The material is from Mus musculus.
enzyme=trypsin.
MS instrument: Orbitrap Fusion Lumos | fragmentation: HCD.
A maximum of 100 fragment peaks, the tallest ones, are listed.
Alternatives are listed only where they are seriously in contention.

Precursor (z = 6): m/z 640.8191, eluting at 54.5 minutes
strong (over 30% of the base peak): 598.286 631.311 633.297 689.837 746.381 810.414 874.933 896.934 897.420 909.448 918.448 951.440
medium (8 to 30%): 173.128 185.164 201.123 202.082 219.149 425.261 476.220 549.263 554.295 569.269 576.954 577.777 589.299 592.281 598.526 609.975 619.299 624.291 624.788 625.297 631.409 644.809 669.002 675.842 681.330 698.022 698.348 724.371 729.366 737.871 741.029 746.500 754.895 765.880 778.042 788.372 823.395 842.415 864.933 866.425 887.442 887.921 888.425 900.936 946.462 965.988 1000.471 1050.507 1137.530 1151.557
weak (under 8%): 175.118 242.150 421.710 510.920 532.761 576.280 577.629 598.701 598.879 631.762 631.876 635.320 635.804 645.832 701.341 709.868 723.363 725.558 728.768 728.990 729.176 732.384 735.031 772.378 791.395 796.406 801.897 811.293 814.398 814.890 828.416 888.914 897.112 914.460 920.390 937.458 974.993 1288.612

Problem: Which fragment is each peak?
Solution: 175.118 (y1), 425.261 (y3), 701.341 (y5), 788.372 (y6), 951.440 (y7), 476.220 (y7++), 1050.507 (y8), 1151.557 (y9), 576.280 (y9++), 1288.612 (y10), 644.809 (y10++), 765.880 (y12++), 510.920 (y12+++), 823.395 (y13++), 549.263 (y13+++), 896.934 (y14++), 598.286 (y14+++), 946.462 (y15++), 631.311 (y15+++), 669.002 (y16+++), 698.022 (y17+++), 741.029 (y18+++), 202.082 (b2), 828.416 (b7), 1000.471 (b9), 1137.530 (b10), 569.269 (b10++), 633.297 (b11++), 689.837 (b12++), 746.381 (b13++), 810.414 (b14++), 874.933 (b15++), 918.448 (b16++), 974.993 (b17++), 732.384 (b19+++), 897.112 (b23+++), 724.371 (y6-CH4SO), 887.442 (y7-CH4SO), 635.804 (y10-H2O++), 791.395 (y13-CH4SO++), 814.398 (y13-H2O++), 814.890 (y13-NH3++), 864.933 (y14-CH4SO++), 887.921 (y14-H2O++), 888.425 (y14-NH3++), 914.460 (y15-CH4SO++), 937.458 (y15-H2O++), 624.291 (b11-H2O++), 624.788 (b11-NH3++), 681.330 (b12-NH3++), 737.871 (b13-NH3++), 801.897 (b14-NH3++), 866.425 (b15-NH3++), 909.448 (b16-H2O++), 965.988 (b17-H2O++), 173.128 (internal-SL-CO), 201.123 (internal-SL), 242.150 (internal-QL)

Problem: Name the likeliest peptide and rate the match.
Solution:
  SNIDRLEGDHQLLQESLVFDNKHTVYSM(ox)EHIR - 0.99

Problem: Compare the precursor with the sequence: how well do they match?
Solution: Error +0.3 ppm vs. calculated m/z 640.8189.